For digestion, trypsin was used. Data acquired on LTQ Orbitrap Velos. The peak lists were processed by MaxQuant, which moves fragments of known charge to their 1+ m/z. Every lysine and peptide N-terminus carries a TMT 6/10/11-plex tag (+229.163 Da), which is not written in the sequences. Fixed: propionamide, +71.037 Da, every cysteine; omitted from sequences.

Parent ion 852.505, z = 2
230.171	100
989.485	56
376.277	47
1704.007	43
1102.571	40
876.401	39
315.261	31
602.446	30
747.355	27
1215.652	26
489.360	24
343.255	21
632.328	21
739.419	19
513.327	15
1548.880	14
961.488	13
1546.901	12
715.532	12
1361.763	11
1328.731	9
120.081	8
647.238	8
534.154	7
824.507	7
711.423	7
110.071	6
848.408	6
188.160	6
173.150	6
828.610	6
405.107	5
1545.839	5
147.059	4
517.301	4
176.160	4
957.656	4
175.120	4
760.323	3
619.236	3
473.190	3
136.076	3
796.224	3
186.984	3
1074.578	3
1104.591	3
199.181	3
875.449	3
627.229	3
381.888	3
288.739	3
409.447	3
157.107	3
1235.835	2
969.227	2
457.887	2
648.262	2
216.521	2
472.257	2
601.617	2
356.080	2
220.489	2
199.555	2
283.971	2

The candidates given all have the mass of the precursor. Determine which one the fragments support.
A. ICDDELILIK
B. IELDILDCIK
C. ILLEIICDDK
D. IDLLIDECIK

A

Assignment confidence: very strong, 99%
Identified fragments: 230.171 (tag ion) | 315.261 (a1) | 343.255 (b1) | 376.277 (y1) | 405.107 (internal CDD) | 473.190 (internal DDEL) | 489.360 (y2) | 517.301 (b2) | 534.154 (internal CDDE) | 602.446 (y3) | 632.328 (b3) | 715.532 (y4) | 747.355 (b4) | 828.610 (y5) | 848.408 (a5) | 876.401 (b5) | 957.656 (y6) | 961.488 (a6) | 989.485 (b6) | 1074.578 (a7) | 1102.571 (b7) | 1215.652 (b8) | 1328.731 (b9) | 1361.763 (y9) | 1704.007 (prec)